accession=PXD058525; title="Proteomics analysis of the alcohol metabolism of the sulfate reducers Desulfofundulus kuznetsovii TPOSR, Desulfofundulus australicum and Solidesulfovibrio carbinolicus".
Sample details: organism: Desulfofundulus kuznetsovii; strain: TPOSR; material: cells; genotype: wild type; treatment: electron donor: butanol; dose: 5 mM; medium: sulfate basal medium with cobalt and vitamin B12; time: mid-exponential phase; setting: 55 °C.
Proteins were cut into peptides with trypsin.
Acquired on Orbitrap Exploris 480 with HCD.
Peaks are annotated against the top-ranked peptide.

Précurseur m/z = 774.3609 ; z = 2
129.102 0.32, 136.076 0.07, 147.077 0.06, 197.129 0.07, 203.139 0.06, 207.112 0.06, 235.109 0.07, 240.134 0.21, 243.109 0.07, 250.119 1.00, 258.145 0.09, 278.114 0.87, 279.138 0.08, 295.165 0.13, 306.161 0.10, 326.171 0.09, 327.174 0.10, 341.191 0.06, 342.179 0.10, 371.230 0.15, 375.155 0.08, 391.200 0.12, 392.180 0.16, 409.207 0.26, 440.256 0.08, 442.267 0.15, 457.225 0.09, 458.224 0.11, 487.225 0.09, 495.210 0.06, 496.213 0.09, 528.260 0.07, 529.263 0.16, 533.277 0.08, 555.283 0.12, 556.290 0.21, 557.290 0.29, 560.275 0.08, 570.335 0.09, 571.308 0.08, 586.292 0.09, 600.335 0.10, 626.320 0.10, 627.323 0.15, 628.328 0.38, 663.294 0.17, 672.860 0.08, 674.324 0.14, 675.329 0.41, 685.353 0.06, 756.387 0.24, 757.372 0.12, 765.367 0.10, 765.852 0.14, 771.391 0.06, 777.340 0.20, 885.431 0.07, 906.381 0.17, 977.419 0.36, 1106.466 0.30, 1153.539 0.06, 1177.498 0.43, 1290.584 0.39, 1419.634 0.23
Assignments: 306.161 = y2, 663.294 = y5, 777.340 = y6, 906.381 = y7, 977.419 = y8, 1106.466 = y9, 1177.498 = y10, 1290.584 = y11, 1419.634 = y12, 258.145 = b2, 371.230 = b3, 442.267 = b4, 571.308 = b5, 771.391 = b7, 885.431 = b8, 240.134 = b2-H2O, 765.367 = parent-H2O 2+, 765.852 = parent-NH3 2+
Putative peptide: KEIAEAENPMEMR
Estimated confidence: 0.90
Elemental formula: C63H106N18O23S2 | Theoretical neutral mass: 1546.7120 Da | Error: -3.0 ppm | Matched intensity: 32% | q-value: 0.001 | Order taken from the database: P9-E11, M12-R13